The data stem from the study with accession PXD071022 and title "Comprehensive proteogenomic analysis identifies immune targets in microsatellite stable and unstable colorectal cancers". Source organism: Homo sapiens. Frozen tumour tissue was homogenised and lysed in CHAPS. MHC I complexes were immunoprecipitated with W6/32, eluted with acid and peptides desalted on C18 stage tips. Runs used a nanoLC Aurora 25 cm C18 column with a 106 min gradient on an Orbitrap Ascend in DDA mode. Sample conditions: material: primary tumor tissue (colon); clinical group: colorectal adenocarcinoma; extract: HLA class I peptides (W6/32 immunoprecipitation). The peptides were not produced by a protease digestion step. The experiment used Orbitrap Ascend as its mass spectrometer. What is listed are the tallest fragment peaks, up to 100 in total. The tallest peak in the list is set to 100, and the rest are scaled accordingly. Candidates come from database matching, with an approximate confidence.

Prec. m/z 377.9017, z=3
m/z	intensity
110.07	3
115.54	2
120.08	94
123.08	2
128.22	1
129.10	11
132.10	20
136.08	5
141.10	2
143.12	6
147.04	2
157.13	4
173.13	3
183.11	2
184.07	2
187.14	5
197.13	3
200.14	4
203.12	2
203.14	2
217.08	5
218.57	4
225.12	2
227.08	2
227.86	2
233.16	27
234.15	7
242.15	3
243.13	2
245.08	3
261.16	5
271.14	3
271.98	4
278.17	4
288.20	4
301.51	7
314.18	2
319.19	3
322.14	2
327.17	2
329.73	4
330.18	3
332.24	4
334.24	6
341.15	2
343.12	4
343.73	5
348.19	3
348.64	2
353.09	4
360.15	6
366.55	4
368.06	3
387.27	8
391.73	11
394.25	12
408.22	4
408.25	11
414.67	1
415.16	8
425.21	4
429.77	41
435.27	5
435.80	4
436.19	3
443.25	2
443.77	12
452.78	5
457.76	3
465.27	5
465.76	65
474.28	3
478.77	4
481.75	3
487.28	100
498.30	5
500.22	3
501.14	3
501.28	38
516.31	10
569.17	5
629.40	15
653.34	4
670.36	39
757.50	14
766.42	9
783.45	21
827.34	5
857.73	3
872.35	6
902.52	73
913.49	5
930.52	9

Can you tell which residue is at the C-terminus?
L/I, that is, leucine or isoleucine.

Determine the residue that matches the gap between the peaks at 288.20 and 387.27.
The match is valine (V): gap 99.07, residue mass 99.07.

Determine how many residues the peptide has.
9 residues in total.

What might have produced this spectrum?
NLFKLEVRL
Confidence in the match: 99%

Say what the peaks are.
120.08	F immonium
132.10	y1+
200.14	a2+
288.20	y2+
387.27	y3+
452.78	y7++
498.30	y4-H2O+
516.31	y4+
629.40	y5+
757.50	y6+

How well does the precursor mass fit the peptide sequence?
The calculated m/z comes out at 377.9010, for an error of +1.8 ppm.